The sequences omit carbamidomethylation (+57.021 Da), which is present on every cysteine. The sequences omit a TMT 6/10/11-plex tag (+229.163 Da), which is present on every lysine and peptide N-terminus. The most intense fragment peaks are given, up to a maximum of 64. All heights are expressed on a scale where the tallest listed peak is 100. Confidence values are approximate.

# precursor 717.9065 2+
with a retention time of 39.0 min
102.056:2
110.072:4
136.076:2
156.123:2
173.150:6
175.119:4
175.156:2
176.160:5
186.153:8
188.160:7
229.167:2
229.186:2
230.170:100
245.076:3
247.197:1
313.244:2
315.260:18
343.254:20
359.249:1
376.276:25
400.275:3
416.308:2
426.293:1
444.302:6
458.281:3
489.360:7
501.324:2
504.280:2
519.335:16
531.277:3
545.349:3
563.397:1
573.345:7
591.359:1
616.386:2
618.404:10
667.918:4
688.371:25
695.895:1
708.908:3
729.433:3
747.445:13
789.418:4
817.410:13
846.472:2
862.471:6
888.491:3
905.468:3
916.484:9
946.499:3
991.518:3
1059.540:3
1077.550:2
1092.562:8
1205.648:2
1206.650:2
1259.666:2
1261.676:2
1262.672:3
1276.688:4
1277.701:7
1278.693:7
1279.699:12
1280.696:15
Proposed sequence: LTEDEVE(+14.02)K
Match probability: 90%
Alternative assignments: none close
Modified residues: methylation on E7; Calculated mass: 1433.8019 Da; Precursor mass error: -2.4 ppm; Bond coverage: 7 of 7; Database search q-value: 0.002; Measured neutral mass: 1433.798 Da; Order not shown by the fragments: none
Identified fragments: {"imm(E)": 102.056, "whole tag": 230.170, "int. ED": 245.076, "a1": 315.260, "b1": 343.254, "y1-NH3": 359.249, "y1": 376.276, "a2": 416.308, "b2-H2O": 426.293, "b2": 444.302, "y2-H2O": 501.324, "y2": 519.335, "a3": 545.349, "b3": 573.345, "y3": 618.404, "b4": 688.371, "precursor-H2O²⁺": 708.908, "y4-H2O": 729.433, "y4": 747.445, "a5": 789.418, "b5": 817.410, "y5": 862.471, "a6": 888.491, "b6": 916.484, "y6": 991.518, "b7": 1059.540, "y7": 1092.562}

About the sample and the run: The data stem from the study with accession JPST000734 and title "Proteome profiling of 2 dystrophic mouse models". The analysed material came from Mus musculus. Sample conditions: strain: C57BL/6 background; material: tibialis anterior muscle; health: mixed: healthy and Duchenne muscular dystrophy models; time: 16 weeks of age; multiplexed genotypes: wild type, mdx, mdx52 (3 mice each); fraction: IEF fraction 28. The protein sample was treated with trypsin for digestion. Instrument = Q Exactive; fragmentation = HCD.